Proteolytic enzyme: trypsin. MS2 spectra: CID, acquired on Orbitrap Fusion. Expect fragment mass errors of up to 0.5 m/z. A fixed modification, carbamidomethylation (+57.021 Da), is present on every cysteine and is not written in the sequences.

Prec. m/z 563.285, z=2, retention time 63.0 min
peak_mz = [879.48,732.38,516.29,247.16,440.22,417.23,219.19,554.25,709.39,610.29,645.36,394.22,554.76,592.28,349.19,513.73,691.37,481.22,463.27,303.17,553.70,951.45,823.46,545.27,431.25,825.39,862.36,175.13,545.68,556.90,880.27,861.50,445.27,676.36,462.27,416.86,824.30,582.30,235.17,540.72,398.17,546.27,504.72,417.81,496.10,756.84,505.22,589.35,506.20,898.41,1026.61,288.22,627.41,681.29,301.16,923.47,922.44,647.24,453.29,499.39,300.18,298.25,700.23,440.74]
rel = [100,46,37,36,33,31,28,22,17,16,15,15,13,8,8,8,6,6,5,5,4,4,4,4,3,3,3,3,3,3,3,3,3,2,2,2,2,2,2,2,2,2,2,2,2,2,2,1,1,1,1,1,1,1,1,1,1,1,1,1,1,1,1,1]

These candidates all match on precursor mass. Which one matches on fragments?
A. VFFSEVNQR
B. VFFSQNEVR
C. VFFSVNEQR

Final answer: A, VFFSEVNQR. Matched b and y ions per candidate: 17 for A, 11 for B and 14 for C.

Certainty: confident
Interpreted peaks: y1 = 175.13 | a2 = 219.19 | b2 = 247.16 | y2 = 303.17 | b3 = 394.22 | y3 = 417.23 | y7-H2O^2 = 431.25 | y7^2 = 440.22 | b4-H2O = 463.27 | b4 = 481.22 | y8^2 = 513.73 | y4 = 516.29 | prec-H2O^2 = 554.25 | a5 = 582.30 | b5-H2O = 592.28 | b5 = 610.29 | y5 = 645.36 | b6-H2O = 691.37 | b6 = 709.39 | y6 = 732.38 | b7 = 823.46 | b7 iso1 = 824.30 | y7-H2O = 861.50 | y7-NH3 = 862.36 | y7 = 879.48 | b8 = 951.45